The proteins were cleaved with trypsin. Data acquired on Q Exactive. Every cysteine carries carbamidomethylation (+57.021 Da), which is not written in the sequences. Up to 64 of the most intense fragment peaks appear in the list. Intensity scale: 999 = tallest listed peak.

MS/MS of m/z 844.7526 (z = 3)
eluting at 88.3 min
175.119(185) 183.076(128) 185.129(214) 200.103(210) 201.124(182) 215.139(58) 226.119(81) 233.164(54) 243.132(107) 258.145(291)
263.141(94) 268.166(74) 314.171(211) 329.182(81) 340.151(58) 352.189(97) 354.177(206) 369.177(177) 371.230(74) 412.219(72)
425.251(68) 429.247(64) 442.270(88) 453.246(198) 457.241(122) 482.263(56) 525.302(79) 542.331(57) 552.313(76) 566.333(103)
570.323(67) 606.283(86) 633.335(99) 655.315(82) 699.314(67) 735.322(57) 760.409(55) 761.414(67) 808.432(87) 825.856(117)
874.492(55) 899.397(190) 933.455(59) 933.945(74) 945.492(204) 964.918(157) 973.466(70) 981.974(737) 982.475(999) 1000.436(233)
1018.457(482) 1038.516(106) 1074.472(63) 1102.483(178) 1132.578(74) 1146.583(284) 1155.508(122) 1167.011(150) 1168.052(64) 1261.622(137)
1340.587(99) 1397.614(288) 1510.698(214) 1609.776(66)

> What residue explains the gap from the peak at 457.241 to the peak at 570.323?
Delta = 113.082; match: leucine or isoleucine (L/I) (residue mass 113.084).

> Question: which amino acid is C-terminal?
Arginine, R.

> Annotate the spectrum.
m/z 175.119: y1
m/z 606.283: y4
m/z 735.322: y5
m/z 1018.457: y7
m/z 1155.508: y8
m/z 1340.587: y11
m/z 1397.614: y12
m/z 699.314: y12++
m/z 1510.698: y13
m/z 1609.776: y14
m/z 933.455: y17++
m/z 981.974: y18++
m/z 1038.516: y19++
m/z 200.103: b2
m/z 457.241: b5
m/z 570.323: b6
m/z 1000.436: y7-H2O
m/z 973.466: y18-NH3++
m/z 183.076: b2-NH3
m/z 552.313: b6-H2O
m/z 429.247: a5
m/z 542.331: a6
m/z 226.119: int. PGA
m/z 258.145: int. SGL
m/z 268.166: int. LPG
m/z 354.177: int. PGAQ
m/z 371.230: int. SGLL
m/z 453.246: int. PGAQV
m/z 566.333: int. PGAQVL
m/z 982.475: y18++ 13C

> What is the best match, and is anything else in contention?
AQSGLLPGAQVLGGGAHPWEMNWR
Assignment confidence: strong

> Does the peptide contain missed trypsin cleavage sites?
No, none.

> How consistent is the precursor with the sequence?
Error in ppm: -5.2 (calculated m/z 844.7570).